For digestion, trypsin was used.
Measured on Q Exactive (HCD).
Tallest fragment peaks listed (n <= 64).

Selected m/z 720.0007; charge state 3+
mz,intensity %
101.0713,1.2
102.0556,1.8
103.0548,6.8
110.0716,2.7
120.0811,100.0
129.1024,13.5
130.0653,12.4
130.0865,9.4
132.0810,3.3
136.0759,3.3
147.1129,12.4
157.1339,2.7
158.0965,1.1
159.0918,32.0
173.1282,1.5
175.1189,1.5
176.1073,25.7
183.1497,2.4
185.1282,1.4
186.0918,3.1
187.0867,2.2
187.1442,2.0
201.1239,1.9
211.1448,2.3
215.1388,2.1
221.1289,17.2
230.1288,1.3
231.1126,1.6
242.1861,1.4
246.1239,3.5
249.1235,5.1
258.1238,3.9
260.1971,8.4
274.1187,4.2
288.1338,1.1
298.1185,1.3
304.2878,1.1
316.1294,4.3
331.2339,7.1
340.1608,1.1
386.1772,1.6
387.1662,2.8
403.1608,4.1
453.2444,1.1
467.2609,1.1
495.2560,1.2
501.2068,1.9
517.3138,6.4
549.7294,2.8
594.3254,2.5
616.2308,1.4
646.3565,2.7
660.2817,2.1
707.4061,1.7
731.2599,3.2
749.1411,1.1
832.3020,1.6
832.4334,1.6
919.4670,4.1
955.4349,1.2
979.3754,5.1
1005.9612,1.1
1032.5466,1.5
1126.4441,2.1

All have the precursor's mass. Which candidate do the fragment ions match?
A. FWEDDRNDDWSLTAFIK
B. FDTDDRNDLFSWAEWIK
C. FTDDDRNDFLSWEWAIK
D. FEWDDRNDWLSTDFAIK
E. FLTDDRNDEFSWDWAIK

Choice C, FTDDDRNDFLSWEWAIK. b and y ions matched: 3 for A, 7 for B, 13 for C, 4 for D and 5 for E.

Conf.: high
Explained peaks: 120.0811 imm(F); 159.0918 imm(W); 221.1289 a2+; 129.1024 y1-H2O+; 147.1129 y1+; 130.0865 y1-NH3+; 260.1971 y2+; 331.2339 y3+; 517.3138 y4+; 979.3754 b8+; 249.1235 b2+; 316.1294 int(WE); 274.1187 int(SW); 403.1608 int(SWE); 919.4670 y7+; 258.1238 int(WA); 246.1239 int(SW-CO); 387.1662 int(EWA); 646.3565 y5+; 157.1339 int(AI-CO); 1126.4441 b9+; 201.1239 int(LS); 501.2068 int(DDRN); 102.0556 imm(E); 832.4334 y6+; 386.1772 int(DRN); 231.1126 b2-H2O+; 173.1282 int(LS-CO); 1032.5466 y8+; 242.1861 y2-H2O+; 185.1282 int(AI); 298.1185 int(WE-H2O); 230.1288 int(WA-CO); 955.4349 y15++; 1005.9612 y16++; 288.1338 int(WE-CO)